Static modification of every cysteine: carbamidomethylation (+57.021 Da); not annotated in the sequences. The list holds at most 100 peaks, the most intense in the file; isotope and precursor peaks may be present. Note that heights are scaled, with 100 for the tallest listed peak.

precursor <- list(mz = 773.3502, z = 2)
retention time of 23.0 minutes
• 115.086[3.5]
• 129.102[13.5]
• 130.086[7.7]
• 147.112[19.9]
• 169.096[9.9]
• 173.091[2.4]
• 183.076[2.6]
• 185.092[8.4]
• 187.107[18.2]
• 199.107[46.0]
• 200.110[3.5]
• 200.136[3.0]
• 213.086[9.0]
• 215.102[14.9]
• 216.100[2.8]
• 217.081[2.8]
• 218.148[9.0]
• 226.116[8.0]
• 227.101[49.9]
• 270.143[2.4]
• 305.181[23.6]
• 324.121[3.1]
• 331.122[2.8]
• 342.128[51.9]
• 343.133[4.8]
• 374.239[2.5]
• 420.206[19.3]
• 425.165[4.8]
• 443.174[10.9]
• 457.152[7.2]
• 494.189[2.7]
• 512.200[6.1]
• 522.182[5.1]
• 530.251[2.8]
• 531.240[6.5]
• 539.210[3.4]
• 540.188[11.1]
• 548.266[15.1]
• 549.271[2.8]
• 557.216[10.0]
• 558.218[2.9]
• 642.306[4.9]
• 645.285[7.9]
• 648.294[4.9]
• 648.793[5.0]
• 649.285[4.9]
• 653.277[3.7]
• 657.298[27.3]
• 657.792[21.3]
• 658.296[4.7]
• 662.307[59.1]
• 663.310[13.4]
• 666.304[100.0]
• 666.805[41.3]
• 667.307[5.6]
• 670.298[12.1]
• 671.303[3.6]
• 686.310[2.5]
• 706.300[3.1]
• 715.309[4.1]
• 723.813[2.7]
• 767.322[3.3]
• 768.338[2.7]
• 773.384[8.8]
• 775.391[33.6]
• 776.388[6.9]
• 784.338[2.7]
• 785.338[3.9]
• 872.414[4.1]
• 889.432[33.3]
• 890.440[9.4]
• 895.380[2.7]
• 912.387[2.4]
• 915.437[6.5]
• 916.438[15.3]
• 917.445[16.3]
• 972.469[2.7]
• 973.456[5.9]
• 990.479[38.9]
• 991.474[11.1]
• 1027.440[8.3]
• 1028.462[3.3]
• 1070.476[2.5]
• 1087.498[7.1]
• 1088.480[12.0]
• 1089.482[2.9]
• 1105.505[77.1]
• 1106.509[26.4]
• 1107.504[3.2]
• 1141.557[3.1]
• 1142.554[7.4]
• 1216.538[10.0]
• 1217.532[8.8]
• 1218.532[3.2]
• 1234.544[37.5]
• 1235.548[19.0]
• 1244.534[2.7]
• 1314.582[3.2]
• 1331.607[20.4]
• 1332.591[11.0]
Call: VDPEDTNLNQDSAK 0.99
Elemental formula: C62H100N18O28
Error: -6.2 ppm
Cleavages seen: 13 of 13
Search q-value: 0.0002
Protein's organism: Homo sapiens
Neutral mass: 1544.686 Da
Order taken from the database: none
Identified fragments: y1-H2O = 129.102, y1-NH3 = 130.086, y1 = 147.112, int(DP-CO) = 185.092, a2 = 187.107, int(PE-CO) = 199.107, int(PE-CO) 13C = 200.110, y2-H2O = 200.136, int(DP) = 213.086, b2 = 215.102, int(DT) = 217.081, y2 = 218.148, int(PE) = 227.101, y3 = 305.181, int(DTN) = 331.122, int(DPE) = 342.128, int(DPE) 13C = 343.133, y4 = 420.206, int(PEDT) = 443.174, int(DPED) = 457.152, y5-H2O = 530.251, y5-NH3 = 531.240, y5 = 548.266, y5 13C = 549.271, int(PEDTN) = 557.216, int(PEDTN) 13C = 558.218, y6-NH3 = 645.285, y12-H2O^2 = 657.298, y6 = 662.307, y6 13C = 663.310, y12^2 = 666.304, y12^2 13C = 666.805, y12^2 13C2 = 667.307, int(PEDTNL) = 670.298, int(PEDTNL) 13C = 671.303, y13-NH3^2 = 715.309, y13^2 = 723.813, y7 = 775.391, y7 13C = 776.388, y8-NH3 = 872.414, y8 = 889.432, y8 13C = 890.440, y9-H2O = 972.469, y9-NH3 = 973.456, y9 = 990.479, y9 13C = 991.474, y10-H2O = 1087.498, y10-NH3 = 1088.480, y10-NH3 13C = 1089.482, y10 = 1105.505, y10 13C = 1106.509, y10 13C2 = 1107.504, y11-H2O = 1216.538, y11-H2O 13C = 1217.532, y11-H2O 13C2 = 1218.532, y11 = 1234.544, y11 13C = 1235.548, y12-NH3 = 1314.582, y12 = 1331.607

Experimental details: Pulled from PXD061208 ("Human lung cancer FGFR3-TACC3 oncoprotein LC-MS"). Sample: Homo sapiens. Sample conditions: strain: A549; material: cell lysate immunoprecipitate; genotype: FGFR3 overexpression; extract: anti-FLAG immunoprecipitation. Digestion: trypsin. Run on Orbitrap Exploris 480, fragmented with HCD.